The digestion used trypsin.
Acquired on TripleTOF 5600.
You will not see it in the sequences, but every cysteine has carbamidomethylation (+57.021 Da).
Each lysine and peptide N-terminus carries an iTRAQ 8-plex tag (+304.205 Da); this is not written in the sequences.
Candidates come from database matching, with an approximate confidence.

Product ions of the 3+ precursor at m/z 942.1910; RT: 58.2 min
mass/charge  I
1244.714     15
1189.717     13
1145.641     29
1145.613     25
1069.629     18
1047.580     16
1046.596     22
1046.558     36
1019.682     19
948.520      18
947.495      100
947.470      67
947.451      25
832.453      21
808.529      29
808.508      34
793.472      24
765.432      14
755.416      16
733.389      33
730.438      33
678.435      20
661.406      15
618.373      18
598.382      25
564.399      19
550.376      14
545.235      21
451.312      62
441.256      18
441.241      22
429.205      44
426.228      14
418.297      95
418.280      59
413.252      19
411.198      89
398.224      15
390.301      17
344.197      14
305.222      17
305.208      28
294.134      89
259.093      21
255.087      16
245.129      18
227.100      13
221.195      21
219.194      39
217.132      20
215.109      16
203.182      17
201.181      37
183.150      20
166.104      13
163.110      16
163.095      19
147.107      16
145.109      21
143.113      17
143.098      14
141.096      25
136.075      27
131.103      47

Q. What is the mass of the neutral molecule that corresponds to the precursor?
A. The m/z less the proton mass (1.00728), all multiplied by 3, is 2823.551 Da.

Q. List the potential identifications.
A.
* LEADVDVVVAPPFVYIDQVK - almost certain, 99%

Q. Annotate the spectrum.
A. 136.075 -> Imm-Y, 305.208 -> tag ion, 344.197 -> int. PFV, 390.301 -> a1, 418.297 -> b1, 451.312 -> y1, 550.376 -> y2, 618.373 -> b3, 661.406 -> y3-NH3, 678.435 -> y3, 733.389 -> b4, 755.416 -> y10++, 793.472 -> y4, 832.453 -> b5, 947.495 -> b6, 1046.558 -> b7, 1046.596 -> y16++, 1069.629 -> y6, 1145.641 -> b8, 1244.714 -> b9

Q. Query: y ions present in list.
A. y1, y2, y3, y4, y6, y10 and y16.

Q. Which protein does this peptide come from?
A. Triosephosphate isomerase (Ahy_B06g082725, A0A444YP41), residues 95 to 114; it is shared, with other genes numbering 1.

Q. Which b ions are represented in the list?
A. b1, b3, b4, b5, b6, b7, b8 and b9.

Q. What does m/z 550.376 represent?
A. The signal at m/z 550.376 is annotated y2: the last 2 residues (VK), charge 1+.